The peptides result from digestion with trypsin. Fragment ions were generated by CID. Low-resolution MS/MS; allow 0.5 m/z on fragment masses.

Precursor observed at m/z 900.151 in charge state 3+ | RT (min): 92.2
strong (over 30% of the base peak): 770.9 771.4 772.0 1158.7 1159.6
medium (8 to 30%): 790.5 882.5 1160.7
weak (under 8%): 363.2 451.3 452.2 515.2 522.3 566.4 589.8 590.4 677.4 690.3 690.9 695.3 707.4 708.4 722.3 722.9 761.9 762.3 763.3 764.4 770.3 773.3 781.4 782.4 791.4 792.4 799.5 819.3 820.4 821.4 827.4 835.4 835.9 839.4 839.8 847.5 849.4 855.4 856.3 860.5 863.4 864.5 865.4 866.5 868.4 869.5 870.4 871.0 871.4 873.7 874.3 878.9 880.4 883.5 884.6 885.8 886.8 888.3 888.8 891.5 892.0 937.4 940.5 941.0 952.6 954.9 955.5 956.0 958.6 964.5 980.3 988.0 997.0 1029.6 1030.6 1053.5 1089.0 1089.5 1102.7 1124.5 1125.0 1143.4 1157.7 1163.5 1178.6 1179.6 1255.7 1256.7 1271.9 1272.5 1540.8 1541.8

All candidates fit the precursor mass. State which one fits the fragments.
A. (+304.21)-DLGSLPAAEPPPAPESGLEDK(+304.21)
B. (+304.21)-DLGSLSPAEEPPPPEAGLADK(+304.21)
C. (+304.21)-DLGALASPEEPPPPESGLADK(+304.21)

A

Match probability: 99%
Fragment matches:
451.3: y1
452.2: y1 isotope
566.4: y2
589.8: y8^2
722.3: y11^2
771.4: y12^2
790.5: b5
835.4: y13^2
871.0: y14^2
952.6: y6
954.9: y16^2
1029.6: b8
1030.6: b8 isotope
1158.7: b9
1159.6: b9 isotope
1178.6: y8
1179.6: y8 isotope
1255.7: b10
1540.8: y12
1541.8: y12 isotope